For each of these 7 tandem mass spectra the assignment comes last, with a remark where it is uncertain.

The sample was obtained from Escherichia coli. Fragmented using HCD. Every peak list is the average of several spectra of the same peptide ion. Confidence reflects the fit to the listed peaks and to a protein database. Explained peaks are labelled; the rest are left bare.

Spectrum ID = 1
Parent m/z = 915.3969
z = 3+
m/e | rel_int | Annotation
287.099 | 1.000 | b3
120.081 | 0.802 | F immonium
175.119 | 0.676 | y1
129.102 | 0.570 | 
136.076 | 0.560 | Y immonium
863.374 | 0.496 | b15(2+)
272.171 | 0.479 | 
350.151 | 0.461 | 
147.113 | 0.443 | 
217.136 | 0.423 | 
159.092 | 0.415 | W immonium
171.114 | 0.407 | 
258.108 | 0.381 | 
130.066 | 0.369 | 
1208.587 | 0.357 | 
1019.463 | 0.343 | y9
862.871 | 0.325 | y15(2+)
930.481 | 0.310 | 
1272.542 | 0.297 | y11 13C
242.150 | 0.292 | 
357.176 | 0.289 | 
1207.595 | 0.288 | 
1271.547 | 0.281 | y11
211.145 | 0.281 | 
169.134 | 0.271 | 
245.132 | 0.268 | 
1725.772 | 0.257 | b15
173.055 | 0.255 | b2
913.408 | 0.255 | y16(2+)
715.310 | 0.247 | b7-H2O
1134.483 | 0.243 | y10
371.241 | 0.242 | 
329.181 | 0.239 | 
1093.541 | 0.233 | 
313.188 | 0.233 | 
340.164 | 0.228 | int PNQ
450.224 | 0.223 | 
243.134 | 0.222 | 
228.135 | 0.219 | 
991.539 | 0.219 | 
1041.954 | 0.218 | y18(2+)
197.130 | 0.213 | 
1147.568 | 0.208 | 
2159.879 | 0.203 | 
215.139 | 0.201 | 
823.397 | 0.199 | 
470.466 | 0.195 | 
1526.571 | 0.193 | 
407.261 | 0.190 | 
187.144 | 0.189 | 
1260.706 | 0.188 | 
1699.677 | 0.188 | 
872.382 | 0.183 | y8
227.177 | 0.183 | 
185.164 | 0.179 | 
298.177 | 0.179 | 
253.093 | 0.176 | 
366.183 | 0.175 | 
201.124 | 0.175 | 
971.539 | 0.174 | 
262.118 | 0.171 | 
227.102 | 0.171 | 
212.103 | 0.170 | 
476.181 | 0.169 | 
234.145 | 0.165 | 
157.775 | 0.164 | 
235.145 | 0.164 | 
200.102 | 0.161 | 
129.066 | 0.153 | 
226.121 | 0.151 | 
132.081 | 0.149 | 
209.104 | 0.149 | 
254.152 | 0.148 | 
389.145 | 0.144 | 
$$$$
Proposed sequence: DGNVEFAWTPNQNHDFSAGYGFDR
Confidence in the match: 90%
Close rivals: none close

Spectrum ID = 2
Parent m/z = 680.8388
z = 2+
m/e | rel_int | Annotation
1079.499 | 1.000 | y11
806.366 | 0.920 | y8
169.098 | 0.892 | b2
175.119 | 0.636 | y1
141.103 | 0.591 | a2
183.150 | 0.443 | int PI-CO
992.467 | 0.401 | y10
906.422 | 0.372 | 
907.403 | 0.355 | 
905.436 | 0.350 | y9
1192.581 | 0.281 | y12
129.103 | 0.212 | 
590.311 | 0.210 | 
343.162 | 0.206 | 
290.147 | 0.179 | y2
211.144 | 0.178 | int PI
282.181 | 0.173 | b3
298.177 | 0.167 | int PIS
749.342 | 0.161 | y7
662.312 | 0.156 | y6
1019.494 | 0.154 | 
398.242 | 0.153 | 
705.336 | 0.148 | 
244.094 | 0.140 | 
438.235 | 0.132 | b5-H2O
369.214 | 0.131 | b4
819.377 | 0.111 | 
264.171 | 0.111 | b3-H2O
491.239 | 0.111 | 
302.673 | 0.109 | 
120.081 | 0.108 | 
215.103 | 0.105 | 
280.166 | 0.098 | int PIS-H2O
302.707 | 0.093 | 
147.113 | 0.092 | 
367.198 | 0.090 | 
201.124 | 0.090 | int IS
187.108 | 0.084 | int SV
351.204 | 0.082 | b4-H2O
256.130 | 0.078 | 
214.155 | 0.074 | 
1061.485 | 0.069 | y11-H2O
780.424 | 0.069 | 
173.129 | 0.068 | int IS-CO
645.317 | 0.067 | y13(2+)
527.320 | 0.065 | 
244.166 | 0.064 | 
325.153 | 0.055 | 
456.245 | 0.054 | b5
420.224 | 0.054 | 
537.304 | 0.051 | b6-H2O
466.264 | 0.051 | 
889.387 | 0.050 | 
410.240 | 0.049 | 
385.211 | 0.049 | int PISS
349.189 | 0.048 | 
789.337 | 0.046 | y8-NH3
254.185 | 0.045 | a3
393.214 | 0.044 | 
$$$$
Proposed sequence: APISSVGSGSVEDR
Confidence in the match: 99%
Close rivals: none close

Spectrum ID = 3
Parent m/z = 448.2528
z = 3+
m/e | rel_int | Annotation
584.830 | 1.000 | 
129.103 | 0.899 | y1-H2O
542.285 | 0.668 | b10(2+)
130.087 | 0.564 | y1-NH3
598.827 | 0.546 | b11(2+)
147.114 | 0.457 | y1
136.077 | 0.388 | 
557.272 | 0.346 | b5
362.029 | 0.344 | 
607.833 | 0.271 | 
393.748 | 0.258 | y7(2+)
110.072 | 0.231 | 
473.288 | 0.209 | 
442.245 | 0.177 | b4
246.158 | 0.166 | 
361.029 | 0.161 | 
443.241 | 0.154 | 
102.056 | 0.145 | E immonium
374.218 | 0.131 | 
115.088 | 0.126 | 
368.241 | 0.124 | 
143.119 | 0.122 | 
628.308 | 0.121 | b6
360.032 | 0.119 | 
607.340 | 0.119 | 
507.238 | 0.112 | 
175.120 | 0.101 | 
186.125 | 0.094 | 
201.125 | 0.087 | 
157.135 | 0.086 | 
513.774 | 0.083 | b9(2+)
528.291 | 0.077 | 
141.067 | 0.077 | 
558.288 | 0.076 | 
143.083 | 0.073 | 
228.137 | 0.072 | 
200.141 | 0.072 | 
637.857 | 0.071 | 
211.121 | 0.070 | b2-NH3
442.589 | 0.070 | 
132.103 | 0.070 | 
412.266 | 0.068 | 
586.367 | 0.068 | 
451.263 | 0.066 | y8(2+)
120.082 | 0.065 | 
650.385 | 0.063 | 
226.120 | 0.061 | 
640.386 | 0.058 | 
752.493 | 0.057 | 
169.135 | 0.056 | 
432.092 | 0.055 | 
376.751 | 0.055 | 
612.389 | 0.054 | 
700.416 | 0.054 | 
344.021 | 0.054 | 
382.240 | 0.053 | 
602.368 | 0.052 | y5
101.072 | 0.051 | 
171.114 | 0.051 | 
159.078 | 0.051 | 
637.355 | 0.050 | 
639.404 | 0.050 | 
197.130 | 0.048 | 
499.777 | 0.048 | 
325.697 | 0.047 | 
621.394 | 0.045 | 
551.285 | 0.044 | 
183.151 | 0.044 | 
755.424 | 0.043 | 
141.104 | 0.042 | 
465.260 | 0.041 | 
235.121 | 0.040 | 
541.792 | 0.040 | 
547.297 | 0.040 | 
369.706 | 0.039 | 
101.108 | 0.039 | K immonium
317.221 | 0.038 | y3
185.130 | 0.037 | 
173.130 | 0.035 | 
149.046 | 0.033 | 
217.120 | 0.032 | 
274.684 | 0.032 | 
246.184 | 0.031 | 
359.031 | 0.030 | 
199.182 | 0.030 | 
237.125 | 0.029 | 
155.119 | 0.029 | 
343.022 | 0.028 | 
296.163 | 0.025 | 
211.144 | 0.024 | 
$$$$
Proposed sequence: ARVDDAIREGLK
Confidence in the match: 99%
Close rivals: none close

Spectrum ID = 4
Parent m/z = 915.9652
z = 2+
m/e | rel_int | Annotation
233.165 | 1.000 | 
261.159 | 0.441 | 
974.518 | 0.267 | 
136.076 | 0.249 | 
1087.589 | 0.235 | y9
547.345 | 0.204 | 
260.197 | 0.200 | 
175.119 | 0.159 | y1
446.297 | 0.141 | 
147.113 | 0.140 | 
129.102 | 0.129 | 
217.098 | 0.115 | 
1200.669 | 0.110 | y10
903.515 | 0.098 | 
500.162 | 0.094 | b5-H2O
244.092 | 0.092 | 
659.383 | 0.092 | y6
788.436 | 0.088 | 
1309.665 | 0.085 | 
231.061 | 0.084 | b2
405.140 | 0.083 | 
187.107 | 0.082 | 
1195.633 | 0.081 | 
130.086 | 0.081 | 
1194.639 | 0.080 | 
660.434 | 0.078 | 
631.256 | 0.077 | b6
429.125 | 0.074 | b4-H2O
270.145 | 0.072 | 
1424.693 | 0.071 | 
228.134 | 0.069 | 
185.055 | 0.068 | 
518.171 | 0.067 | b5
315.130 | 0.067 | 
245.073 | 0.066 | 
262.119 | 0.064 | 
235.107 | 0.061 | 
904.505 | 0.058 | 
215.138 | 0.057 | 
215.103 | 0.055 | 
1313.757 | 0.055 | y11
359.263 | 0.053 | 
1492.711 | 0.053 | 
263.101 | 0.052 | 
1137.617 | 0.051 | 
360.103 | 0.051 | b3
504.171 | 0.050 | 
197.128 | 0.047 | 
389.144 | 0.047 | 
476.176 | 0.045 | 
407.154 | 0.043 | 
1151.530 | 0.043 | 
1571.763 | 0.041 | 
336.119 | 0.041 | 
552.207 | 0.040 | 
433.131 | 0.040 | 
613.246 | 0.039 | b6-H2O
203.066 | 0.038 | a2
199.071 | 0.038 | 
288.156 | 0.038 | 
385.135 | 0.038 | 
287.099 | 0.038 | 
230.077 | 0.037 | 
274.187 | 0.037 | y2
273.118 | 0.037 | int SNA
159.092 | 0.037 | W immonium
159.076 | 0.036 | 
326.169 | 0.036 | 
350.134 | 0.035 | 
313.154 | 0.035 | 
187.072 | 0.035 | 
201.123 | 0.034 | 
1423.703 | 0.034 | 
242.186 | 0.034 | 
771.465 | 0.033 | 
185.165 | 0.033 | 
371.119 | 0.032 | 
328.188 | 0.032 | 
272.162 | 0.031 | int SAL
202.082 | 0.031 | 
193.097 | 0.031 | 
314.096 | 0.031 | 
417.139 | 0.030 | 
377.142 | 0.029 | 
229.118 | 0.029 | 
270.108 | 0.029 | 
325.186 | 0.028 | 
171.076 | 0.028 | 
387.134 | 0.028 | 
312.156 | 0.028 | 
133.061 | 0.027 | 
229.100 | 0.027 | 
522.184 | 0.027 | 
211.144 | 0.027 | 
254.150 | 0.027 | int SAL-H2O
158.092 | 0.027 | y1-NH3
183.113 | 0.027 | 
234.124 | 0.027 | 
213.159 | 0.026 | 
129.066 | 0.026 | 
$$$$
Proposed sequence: DDESALILWESNAIVR
Confidence in the match: 99%
Close rivals: none close

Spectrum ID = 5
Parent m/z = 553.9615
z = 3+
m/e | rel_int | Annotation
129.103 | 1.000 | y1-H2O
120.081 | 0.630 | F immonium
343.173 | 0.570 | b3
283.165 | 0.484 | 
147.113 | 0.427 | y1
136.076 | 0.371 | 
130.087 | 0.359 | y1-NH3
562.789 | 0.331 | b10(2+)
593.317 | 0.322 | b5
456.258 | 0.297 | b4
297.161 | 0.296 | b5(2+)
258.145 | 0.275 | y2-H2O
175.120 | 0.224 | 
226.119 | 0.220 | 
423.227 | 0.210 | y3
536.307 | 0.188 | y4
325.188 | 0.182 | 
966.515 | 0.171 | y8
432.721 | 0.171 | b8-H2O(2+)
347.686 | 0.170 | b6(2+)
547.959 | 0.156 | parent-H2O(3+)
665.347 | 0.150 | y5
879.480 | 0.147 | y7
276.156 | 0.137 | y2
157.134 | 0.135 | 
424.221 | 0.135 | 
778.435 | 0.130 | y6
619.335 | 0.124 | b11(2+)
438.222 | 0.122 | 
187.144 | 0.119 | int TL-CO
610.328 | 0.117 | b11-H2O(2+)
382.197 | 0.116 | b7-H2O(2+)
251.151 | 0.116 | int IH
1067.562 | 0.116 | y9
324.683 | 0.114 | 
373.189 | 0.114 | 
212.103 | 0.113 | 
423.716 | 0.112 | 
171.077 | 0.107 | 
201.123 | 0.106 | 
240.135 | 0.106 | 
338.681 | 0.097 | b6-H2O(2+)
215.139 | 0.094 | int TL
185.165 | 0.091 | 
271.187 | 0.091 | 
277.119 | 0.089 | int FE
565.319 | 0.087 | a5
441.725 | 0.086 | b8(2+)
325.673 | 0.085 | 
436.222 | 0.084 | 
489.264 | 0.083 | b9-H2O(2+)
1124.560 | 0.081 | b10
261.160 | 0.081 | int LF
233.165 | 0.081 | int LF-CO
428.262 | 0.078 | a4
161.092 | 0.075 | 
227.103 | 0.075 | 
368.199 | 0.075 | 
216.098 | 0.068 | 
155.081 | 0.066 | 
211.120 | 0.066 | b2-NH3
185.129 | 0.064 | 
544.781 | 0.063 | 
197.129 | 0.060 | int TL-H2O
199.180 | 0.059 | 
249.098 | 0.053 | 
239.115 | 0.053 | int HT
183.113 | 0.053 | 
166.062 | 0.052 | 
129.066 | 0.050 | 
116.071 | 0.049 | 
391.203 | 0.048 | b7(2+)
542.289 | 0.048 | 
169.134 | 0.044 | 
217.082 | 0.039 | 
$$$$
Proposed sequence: ARDIHTSTLELFEK
Confidence in the match: 99%
Close rivals: none close

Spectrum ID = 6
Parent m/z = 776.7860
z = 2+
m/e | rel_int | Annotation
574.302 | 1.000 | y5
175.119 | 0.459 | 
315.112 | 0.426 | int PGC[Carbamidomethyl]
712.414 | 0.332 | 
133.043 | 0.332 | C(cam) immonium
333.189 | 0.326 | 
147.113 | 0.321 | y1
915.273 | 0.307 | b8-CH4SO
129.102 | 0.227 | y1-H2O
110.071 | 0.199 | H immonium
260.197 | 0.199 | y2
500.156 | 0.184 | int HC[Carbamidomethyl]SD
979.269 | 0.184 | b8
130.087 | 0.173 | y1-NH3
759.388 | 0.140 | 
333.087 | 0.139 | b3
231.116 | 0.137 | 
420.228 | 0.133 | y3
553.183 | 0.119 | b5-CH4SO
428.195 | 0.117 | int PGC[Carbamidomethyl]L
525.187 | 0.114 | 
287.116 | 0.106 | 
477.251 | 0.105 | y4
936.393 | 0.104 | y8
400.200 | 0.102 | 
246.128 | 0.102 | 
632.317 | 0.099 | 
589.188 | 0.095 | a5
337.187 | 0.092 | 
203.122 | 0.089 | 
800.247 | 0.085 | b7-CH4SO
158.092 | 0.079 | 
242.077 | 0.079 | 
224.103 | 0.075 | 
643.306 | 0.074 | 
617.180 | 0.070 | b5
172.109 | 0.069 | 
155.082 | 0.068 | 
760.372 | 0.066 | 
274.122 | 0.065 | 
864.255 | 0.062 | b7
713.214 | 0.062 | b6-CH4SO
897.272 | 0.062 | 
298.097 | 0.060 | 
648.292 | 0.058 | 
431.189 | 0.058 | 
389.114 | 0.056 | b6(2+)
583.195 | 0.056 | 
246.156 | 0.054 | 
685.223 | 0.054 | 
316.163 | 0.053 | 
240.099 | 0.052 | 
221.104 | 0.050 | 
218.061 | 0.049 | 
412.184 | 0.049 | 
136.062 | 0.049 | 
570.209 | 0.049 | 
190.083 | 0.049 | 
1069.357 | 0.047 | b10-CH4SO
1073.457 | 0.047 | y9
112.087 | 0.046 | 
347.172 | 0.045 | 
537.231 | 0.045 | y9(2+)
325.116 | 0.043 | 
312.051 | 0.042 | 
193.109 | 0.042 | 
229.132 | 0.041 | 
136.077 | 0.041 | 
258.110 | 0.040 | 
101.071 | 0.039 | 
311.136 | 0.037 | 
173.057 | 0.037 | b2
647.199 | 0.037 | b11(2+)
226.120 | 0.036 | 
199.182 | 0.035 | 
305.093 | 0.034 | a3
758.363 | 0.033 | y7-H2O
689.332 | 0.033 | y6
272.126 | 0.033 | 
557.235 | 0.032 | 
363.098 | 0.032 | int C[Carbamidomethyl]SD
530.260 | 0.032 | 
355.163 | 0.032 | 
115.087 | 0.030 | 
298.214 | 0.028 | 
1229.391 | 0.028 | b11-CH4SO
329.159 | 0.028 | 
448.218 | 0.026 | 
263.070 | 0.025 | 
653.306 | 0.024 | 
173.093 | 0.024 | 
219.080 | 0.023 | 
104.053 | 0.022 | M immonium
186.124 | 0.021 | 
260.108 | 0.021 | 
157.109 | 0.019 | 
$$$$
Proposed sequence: DGC[Carbamidomethyl]M[Oxidation]HC[Carbamidomethyl]SDPGC[Carbamidomethyl]LK
Confidence in the match: 99%
Close rivals: none close

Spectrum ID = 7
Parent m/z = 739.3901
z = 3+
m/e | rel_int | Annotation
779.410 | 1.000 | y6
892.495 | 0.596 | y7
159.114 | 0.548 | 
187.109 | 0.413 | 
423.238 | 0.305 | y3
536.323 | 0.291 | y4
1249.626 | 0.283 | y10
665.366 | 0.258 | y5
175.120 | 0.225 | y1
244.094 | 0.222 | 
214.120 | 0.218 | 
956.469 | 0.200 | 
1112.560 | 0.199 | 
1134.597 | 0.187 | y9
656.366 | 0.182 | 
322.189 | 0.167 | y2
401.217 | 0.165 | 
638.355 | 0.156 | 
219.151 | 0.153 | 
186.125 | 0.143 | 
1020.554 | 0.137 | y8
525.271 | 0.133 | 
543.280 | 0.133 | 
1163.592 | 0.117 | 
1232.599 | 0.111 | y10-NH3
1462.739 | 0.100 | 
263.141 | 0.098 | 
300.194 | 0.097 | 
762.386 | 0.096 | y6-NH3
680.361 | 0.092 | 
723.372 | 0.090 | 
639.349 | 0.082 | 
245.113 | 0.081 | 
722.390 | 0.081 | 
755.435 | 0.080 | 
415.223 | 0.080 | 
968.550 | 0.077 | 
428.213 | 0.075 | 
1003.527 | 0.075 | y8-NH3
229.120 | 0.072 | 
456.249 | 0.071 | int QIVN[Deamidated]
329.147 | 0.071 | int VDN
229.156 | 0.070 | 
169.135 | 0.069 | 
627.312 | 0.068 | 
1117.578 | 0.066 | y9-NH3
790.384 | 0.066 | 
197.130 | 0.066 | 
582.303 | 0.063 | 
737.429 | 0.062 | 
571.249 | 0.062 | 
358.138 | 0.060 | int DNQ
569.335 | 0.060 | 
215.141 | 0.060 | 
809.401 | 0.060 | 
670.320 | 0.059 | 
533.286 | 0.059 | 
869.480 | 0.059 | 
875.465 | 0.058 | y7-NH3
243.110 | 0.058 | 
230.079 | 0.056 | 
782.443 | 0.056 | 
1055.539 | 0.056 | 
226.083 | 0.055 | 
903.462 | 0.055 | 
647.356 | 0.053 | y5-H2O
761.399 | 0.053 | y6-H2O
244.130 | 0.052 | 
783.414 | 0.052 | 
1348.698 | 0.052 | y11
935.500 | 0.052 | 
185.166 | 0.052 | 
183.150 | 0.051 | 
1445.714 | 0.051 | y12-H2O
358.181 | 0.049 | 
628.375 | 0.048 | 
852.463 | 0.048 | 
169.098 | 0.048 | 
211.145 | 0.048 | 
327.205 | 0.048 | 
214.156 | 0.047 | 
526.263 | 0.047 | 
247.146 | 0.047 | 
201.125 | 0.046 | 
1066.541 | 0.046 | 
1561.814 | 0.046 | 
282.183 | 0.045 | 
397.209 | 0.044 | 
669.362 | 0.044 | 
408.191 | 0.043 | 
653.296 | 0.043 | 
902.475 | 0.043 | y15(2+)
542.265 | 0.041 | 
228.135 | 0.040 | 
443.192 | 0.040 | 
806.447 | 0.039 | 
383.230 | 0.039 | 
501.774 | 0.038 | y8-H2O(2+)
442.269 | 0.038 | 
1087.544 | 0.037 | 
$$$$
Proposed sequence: AVLEQIVN[Deamidated]VDNQLNELTFR
Confidence in the match: 50%
Close rivals: AVLEQ[Deamidated]IVNVDNQLNELTFR (45%)
The site of the modification is ambiguous.